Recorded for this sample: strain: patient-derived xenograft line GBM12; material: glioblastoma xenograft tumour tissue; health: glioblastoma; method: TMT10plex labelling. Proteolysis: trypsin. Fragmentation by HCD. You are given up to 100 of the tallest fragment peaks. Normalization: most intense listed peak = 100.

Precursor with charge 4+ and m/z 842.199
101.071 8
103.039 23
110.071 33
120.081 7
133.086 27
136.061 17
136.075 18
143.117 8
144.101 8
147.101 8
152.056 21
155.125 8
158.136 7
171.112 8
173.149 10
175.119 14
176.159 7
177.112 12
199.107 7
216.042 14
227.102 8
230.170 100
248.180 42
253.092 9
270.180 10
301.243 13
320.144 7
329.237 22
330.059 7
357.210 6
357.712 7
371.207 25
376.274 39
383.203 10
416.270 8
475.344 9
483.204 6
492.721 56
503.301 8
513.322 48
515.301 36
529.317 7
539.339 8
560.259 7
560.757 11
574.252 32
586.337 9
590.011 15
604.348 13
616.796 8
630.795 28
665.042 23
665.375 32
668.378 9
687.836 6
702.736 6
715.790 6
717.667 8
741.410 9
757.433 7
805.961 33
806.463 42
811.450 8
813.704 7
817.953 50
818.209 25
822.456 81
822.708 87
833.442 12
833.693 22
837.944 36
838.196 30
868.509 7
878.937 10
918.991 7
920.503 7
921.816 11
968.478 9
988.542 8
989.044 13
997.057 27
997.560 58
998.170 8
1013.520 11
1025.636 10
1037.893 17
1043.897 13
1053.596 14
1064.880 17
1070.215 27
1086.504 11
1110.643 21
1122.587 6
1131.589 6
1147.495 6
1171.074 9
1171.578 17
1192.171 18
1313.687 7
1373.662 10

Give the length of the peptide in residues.
A total of 21 residues.

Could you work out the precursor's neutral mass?
Take the m/z, subtract 1.00728, multiply what remains by 4, and you get 3364.767 Da.

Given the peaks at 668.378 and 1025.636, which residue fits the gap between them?
The gap amounts to 357.258; the matching residue is lysine (K) with a TMT 6/10/11-plex tag at residue mass 357.258.

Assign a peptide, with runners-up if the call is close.
  [TMT6plex]-VSSTHY[Phospho]YLLPERPPYLDK[TMT6plex]YEK[TMT6plex]	confident

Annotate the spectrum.
110.071 is H immonium; 136.075 is Y immonium; 216.042 is Y(ph) immonium; 230.170 is cleaved tag; 301.243 is a_1+; 329.237 is b_1+; 371.207 is b_5++; 376.274 is y_1+; 383.203 is int PER; 416.270 is b_2+; 492.721 is b_6++; 503.301 is b_3+; 513.322 is y_4++; 574.252 is b_7++; 586.337 is b_4-H2O+; 604.348 is b_4+; 630.795 is b_8++; 665.042 is y_12+++; 665.375 is y_12+++ M+1; 668.378 is y_3+; 702.736 is y_13+++; 741.410 is b_5+; 757.433 is y_8++; 805.961 is y_9++; 806.463 is y_9++ M+1; 837.944 is parent-NH3++++; 838.196 is parent-NH3++++ M+1; 988.542 is y_12-NH3++; 989.044 is y_12-NH3++ M+1; 997.057 is y_12++; 997.560 is y_12++ M+1; 1025.636 is y_4+; 1053.596 is y_13++; 1122.587 is parent+++; 1147.495 is b_7+; 1171.074 is b_17++; 1171.578 is b_17++ M+1; 1373.662 is b_9+

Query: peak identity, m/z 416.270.
The ion at m/z 416.270 is b_2+, corresponding to the first 2 residues (VS), charge 1+.